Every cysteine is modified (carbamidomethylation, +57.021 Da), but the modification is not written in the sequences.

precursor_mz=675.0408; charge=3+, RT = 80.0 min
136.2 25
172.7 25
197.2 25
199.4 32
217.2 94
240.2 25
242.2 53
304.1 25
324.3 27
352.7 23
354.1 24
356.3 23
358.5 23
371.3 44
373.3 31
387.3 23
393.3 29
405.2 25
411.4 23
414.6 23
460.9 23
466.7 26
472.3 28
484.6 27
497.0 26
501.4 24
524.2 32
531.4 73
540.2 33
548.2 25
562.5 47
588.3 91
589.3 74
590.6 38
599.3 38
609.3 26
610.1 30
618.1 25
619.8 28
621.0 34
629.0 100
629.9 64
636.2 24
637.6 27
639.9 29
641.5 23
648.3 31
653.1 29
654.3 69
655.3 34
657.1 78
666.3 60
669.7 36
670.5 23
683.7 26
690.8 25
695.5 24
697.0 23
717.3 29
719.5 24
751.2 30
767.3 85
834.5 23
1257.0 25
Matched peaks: 217.2 [y_2]; 242.2 [b_2]; 354.1 [b_3-NH3]; 356.3 [y_3-NH3]; 371.3 [b_3]; 373.3 [y_3]; 531.4 [y_5]; 588.3 [y_6]; 629.0 [y_12(2+)]; 654.3 [b_6 or b_12(2+)]; 717.3 [y_7]
Putative peptide: LQELGLLPLLTDEGSARPT - 99%
Chemical formula: C89H151N23O30; Calculated mass: 2022.0997 Da; Explained intensity: 27%; Cleavages seen: 8 of 18; Protein match: Single-strand selective monofunctional uracil DNA glycosylase (Smug1, Q6P5C5); Protein positions: 261-279; Species: Mus musculus; Observed mass: 2022.101 Da; Order not shown by the fragments: L1-Q2, L4-L7, P8-D12, S15-A16, P18-T19

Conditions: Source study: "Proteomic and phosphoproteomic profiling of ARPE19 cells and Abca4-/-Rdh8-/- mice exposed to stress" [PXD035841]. The study covers Homo sapiens and Mus musculus. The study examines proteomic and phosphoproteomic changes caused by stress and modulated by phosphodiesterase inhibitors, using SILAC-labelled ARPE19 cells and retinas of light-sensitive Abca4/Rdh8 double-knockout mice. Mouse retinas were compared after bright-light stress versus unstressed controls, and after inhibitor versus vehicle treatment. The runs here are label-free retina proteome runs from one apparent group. Recorded for this sample: genotype: Abca4-/-Rdh8-/- double knockout; material: retina. enzyme=trypsin. The fragmentation method was HCD, and the measurements were made on Orbitrap Fusion Lumos. Fragment tolerance: 0.5 m/z.